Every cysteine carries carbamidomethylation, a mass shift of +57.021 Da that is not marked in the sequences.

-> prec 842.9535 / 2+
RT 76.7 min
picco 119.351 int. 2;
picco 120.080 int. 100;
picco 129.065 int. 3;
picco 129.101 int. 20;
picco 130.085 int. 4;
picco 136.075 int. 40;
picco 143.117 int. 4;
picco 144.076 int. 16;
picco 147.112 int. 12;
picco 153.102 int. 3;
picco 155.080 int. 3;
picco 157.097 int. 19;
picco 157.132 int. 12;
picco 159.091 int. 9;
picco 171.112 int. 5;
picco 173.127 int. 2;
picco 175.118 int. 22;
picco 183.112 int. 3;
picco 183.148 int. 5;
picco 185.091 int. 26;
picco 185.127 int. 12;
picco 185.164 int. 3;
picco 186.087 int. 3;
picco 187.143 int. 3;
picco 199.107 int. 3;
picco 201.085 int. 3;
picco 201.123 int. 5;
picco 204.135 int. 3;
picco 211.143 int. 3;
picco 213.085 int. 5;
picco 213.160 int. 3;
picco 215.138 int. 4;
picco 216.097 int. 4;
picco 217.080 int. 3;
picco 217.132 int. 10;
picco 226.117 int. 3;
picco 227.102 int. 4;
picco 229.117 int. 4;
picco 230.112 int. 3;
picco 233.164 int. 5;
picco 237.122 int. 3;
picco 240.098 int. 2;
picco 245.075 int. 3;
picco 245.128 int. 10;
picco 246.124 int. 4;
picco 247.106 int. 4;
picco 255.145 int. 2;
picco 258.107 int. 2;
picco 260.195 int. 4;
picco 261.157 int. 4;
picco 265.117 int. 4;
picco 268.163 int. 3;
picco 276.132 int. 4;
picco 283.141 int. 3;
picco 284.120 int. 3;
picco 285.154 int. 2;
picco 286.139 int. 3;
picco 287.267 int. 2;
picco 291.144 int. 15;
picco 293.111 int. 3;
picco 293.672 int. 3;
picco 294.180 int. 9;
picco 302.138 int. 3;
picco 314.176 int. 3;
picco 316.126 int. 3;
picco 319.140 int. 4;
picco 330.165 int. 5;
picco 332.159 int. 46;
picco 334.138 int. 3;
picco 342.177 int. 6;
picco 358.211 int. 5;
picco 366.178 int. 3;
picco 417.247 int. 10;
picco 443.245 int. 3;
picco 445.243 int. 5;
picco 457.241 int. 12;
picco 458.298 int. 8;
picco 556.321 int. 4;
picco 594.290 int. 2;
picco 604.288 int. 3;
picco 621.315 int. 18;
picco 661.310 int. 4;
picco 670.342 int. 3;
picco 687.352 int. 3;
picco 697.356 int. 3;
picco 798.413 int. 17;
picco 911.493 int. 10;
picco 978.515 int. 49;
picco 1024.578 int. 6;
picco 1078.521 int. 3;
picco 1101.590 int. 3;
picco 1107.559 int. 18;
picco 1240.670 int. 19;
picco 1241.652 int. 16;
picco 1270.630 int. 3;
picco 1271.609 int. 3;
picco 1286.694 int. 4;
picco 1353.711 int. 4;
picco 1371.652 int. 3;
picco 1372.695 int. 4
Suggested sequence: SPFISELIGANVYFK
Probability correct: 99%
Alternative assignments: none found
Modifications: none
Molecular formula: C81H121N17O22
Calculated mass: 1683.8872 Da
Mass error: +3.1 ppm
Matched intensity: 52%
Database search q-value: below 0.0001
Species: Phaeodactylum tricornutum
Observed mass: 1683.892 Da
Order not shown by the fragments: S1-P2, S5-E6, G9-V12
Peaks accounted for: 147.11 [y1], 294.18 [y2], 457.24 [y3], 798.41 [y7], 911.49 [y8], 1024.58 [y9], 185.09 [b2], 332.16 [b3], 445.24 [b4], 661.31 [b6], 129.10 [y1-H2O], 130.09 [y1-NH3], 157.10 [a2], 417.25 [a4], 129.07 [GA internal], 143.12 [IG-CO internal], 171.11 [IG internal], 173.13 [IS-CO internal], 183.11 [IS-H2O internal], 186.09 [AN internal], 201.12 [IS internal], 217.08 [SE internal], 217.13 [PF-CO internal], 233.16 [FI-CO internal], 245.13 [PF internal], 261.16 [FI internal], 285.15 [ANV internal], 330.17 [ISE internal], 342.18 [GANV internal], 358.21 [PFI internal], 443.25 [ISEL internal], 120.08 [Imm-F], 136.08 [Imm-Y]

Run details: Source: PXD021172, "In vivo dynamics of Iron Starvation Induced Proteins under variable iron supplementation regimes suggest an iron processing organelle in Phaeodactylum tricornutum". The analysed material came from Phaeodactylum tricornutum. Cleavage enzyme: trypsin. Source instrument: Q Exactive Plus.